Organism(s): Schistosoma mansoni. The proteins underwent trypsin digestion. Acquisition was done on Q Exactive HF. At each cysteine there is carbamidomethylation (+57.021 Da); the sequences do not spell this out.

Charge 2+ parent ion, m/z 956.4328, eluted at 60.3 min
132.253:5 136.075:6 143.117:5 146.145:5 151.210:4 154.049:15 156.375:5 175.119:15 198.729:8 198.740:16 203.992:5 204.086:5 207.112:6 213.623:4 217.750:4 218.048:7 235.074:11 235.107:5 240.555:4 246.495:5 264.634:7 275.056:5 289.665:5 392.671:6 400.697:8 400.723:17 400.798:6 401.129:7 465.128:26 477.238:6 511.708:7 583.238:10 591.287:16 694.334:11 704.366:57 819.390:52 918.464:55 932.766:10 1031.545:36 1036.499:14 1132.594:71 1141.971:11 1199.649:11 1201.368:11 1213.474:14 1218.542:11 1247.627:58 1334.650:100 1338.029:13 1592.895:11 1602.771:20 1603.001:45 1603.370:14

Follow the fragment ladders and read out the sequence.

Neutral mass 1910.851 Da (precursor m/z 956.4328, 2+).

y ladder from the C-terminus, baseline water + proton = 19.018:
y1 175.119: +156.101 = R
y? 477.238: +302.119 = a stretch that the mass alone does not identify
y? 591.287: +114.049 = N
y? 704.366: +113.079 = L/I
y? 819.390: +115.024 = D
y? 918.464: +99.074 = V
y? 1031.545: +113.081 = L/I
y? 1132.594: +101.049 = T
y? 1247.627: +115.033 = D
y? 1334.650: +87.023 = S
Going from the last y ion to the whole peptide (MH+): 577.21 = a stretch that the mass alone does not identify

b series, N-terminal end first, starting from the mass of a proton (1.007):
b2 235.074: +234.067 = a gap consistent with M(+15.99) + S
b4 465.128: +230.054 = maybe D + D

From b 465.128, y 1334.650 and the neutral mass: 113.09 = L/I

Sequence with mass gaps: [234.067][230.054]LSDTLVDLN[302.119]R. Any L could be I.

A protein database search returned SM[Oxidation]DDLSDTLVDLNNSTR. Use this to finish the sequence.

The gap of 234.067 is SM[Oxidation], calculated 234.067.
The gap of 230.054 is DD, calculated 230.054.
The gap of 302.119 is NST, calculated 302.123.
The whole peptide comes to 1910.853 Da, against 1910.851 measured.

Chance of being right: 0.99
Ion assignments: 175.119 -> y1; 235.074 -> b2; 401.129 -> b4-CH4SO; 465.128 -> b4; 477.238 -> y4; 591.287 -> y5; 704.366 -> y6; 819.390 -> y7; 918.464 -> y8; 1031.545 -> y9; 1132.594 -> y10; 1247.627 -> y11; 1334.650 -> y12